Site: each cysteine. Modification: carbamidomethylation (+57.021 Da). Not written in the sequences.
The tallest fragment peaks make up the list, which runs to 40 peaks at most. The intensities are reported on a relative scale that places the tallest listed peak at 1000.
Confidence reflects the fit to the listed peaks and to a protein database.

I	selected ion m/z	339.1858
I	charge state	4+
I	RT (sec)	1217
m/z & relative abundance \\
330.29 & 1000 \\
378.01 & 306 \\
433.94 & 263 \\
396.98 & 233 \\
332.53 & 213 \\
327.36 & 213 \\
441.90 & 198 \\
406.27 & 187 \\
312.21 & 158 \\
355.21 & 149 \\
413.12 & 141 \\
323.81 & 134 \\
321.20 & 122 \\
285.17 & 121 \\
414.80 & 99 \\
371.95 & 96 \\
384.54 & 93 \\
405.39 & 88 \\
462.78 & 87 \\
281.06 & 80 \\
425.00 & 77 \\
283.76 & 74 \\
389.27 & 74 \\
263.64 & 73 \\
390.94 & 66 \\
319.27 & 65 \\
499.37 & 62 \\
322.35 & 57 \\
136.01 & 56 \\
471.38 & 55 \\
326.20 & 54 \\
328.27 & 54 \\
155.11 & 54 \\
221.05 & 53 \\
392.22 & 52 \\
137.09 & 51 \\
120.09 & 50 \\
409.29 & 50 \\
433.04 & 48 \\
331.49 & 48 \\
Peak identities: 312.21 is y2 | 413.12 is y3 | 285.17 is b2 | 414.80 is b7^2
Rank 1: KRGEDIELTHR (firm)
Modified residues: none; Elemental formula: C56H96N20O19; Calculated mass: 1352.7161 Da; Error: -1.4 ppm; Cleavages seen: 4 of 10; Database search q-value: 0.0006; Species: Staphylococcus aureus; Precursor neutral mass: 1352.714 Da; Order taken from the database: K1-R2, G3-E7, H10-R11

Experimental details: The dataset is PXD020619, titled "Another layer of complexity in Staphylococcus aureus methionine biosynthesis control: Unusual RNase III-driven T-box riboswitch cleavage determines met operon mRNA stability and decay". Source organism: Staphylococcus aureus subsp. aureus str. Newman. The enzyme used for digestion was trypsin. These are CID spectra. The fragment scans are low resolution (about ±0.5 m/z).